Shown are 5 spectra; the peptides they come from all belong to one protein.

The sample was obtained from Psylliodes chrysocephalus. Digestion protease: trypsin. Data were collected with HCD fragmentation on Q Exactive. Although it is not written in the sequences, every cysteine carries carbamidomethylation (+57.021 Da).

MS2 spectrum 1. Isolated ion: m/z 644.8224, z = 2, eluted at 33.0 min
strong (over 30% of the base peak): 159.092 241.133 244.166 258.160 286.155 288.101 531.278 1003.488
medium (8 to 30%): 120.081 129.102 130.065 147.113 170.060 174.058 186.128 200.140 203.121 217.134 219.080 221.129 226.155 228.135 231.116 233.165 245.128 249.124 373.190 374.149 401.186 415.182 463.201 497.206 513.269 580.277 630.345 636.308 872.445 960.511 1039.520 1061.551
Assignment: WVMNQVPGTEK
Est. probability: 99%
Peak annotations: y1-H2O+ 129.102 | y1+ 147.113 | immonium W 159.092 | internal QV-CO 200.140 | internal VM-CO 203.121 | internal QV 228.135 | internal VM 231.116 | a2+ 258.160 | b2+ 286.155 | internal MNQ 374.149 | y5-H2O+ 513.269 | y5+ 531.278 | y6+ 630.345 | precursor-NH3++ 636.308 | y8+ 872.445 | y9+ 1003.488

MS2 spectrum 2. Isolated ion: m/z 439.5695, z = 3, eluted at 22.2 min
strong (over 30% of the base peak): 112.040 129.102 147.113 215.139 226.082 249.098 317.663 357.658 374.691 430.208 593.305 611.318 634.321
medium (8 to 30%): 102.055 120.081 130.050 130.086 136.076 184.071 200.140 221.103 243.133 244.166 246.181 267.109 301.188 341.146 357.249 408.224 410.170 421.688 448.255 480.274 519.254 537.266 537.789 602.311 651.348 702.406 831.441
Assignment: LEDKEDVELVK
Est. probability: 99%
Peak annotations: immonium E 102.055 | y1-H2O+ 129.102 | y1-NH3+ 130.086 | y1+ 147.113 | a2+ 215.139 | b2+ 243.133 | y2+ 246.181 | y8++ 480.274 | y9++ 537.789 | y10-H2O++ 593.305 | y10++ 602.311 | y6+ 702.406 | y7+ 831.441

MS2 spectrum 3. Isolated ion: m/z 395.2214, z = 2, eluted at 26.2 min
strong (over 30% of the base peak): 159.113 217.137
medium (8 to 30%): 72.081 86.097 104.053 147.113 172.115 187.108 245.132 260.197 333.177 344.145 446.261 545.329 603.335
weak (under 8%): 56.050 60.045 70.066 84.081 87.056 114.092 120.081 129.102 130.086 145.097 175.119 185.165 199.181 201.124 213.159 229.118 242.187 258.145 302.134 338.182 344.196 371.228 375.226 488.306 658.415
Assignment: SVDIDLK
Est. probability: 98%
Peak annotations: a1+ 60.045 | immonium V 72.081 | immonium K-NH3 84.081 | immonium L/I 86.097 | y1-H2O+ 129.102 | y1-NH3+ 130.086 | y1+ 147.113 | a2+ 159.113 | b2+ 187.108 | internal DI-CO 201.124 | internal DI 229.118 | y2-H2O+ 242.187 | y2+ 260.197 | b3+ 302.134 | internal DID 344.145 | y3+ 375.226 | y4+ 488.306 | y5+ 603.335
Likely co-fragmented peptide: MIVLGEK [z=2] - b2+ 245.132 | y3+ 333.177 | y4+ 446.261 | y5+ 545.329 | y6+ 658.415

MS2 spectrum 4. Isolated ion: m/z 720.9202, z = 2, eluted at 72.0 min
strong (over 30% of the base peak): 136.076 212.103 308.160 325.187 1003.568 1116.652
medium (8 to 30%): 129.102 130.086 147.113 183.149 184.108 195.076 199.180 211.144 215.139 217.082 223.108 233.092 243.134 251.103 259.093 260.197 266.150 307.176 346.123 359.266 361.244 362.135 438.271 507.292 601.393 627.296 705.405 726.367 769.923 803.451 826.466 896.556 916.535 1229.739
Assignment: NPIISISDLEVLK
Est. probability: 99%
Peak annotations: y1-H2O+ 129.102 | y1-NH3+ 130.086 | y1+ 147.113 | internal PI-CO 183.149 | a2+ 184.108 | b2-NH3+ 195.076 | internal PI 211.144 | b2+ 212.103 | internal LE-CO 215.139 | internal LE 243.134 | y2+ 260.197 | b3-H2O+ 307.176 | b3-NH3+ 308.160 | b3+ 325.187 | y3+ 359.266 | b4+ 438.271 | b5-H2O+ 507.292 | y5+ 601.393 | y7+ 803.451 | y8+ 916.535 | y9+ 1003.568 | y10+ 1116.652 | y11+ 1229.739

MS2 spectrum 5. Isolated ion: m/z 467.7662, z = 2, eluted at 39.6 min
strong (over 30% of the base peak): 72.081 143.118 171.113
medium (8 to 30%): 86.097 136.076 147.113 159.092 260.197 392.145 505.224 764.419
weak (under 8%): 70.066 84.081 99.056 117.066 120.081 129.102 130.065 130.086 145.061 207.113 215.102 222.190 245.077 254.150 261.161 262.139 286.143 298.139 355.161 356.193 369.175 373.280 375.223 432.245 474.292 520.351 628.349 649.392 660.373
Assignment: AVDEFLIK
Est. probability: 99%
Peak annotations: immonium V 72.081 | immonium K-NH3 84.081 | immonium L/I 86.097 | immonium F 120.081 | y1-H2O+ 129.102 | y1-NH3+ 130.086 | a2+ 143.118 | y1+ 147.113 | b2+ 171.113 | internal VD 215.102 | internal DE 245.077 | y2+ 260.197 | internal FL 261.161 | b3+ 286.143 | y3+ 373.280 | internal DEF 392.145 | y7++ 432.245 | y4+ 520.351 | y5+ 649.392 | y6+ 764.419

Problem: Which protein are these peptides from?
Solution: Glutamate synthase [NADH] (PSYICH_LOCUS5645, A0A9P0GCQ0).